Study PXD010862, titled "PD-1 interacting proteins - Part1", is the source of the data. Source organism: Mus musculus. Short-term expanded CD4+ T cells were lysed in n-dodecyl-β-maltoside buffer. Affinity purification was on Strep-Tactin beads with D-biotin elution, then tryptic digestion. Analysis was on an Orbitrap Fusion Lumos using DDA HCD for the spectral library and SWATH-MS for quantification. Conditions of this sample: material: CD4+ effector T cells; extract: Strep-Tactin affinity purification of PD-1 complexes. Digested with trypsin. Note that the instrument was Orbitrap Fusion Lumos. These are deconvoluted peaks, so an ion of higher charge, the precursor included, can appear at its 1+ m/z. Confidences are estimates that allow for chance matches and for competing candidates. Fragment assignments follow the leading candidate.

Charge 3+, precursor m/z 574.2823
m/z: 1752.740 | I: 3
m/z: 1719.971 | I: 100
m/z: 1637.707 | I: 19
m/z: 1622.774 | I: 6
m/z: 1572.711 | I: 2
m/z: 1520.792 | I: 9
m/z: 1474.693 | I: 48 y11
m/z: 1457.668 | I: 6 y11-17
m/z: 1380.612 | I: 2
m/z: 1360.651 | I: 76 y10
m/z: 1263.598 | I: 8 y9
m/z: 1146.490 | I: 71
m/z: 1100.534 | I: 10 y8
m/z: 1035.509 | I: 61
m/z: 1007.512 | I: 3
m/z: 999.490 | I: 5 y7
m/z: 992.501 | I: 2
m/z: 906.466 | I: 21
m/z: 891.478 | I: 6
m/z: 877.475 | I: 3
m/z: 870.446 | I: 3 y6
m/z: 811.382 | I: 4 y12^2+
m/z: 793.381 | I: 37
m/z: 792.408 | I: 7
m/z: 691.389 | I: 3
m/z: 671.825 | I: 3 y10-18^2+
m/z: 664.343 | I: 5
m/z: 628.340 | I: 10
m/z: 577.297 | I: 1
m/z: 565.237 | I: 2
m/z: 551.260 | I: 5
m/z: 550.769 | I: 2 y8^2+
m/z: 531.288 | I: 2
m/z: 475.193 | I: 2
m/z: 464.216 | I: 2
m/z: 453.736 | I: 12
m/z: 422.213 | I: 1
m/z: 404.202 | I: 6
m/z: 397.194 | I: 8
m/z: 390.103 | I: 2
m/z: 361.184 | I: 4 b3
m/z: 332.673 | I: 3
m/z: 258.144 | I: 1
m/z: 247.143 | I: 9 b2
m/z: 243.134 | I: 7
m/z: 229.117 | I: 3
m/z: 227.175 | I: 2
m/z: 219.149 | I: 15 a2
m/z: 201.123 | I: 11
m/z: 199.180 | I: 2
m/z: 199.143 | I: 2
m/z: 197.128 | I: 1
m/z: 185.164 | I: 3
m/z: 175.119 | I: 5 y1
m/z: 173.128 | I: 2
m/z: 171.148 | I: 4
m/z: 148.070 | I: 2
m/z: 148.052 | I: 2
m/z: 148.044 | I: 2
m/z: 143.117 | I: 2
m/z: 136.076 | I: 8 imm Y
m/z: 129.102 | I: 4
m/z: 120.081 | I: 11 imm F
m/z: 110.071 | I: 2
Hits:
1. VFNPYTEFK(cam)EFSR - 0.45
2. VFNPYTEFKE(cam)FSR - 0.25
Too few site-determining ions to place the modification firmly.
Precursor neutral mass: 1719.825 Da